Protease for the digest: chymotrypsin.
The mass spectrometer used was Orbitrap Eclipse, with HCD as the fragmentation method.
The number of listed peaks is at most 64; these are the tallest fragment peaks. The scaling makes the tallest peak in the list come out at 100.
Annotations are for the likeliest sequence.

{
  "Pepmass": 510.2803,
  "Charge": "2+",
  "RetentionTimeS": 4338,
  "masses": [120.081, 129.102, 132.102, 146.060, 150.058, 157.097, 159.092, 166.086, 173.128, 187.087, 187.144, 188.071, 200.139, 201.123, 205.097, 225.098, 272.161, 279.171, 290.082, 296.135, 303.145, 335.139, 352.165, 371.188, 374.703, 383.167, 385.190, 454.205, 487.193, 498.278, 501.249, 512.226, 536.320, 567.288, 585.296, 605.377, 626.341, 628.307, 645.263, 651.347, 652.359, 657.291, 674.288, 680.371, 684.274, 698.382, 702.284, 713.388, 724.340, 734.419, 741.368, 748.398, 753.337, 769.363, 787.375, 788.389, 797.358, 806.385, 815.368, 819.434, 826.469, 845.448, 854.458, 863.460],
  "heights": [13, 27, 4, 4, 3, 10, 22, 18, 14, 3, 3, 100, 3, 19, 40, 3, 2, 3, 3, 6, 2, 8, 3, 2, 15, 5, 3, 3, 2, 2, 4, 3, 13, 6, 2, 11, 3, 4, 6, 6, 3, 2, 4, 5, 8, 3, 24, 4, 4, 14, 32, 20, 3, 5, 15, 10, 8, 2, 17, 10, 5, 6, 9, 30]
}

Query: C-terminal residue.
Phenylalanine [F].

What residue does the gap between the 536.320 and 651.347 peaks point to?
A difference of 115.027 is observed; it matches aspartate (D), residue mass 115.027.

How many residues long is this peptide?
Residues: 9.

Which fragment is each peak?
166.086 [y1], 279.171 [y2], 536.320 [y4], 651.347 [y5], 748.398 [y6], 374.703 [y6^2], 819.434 [y7], 201.123 [b2], 272.161 [b3], 173.128 [a2], 120.081 [imm F]

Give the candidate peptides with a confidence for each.
SLAPDTRLF (secure)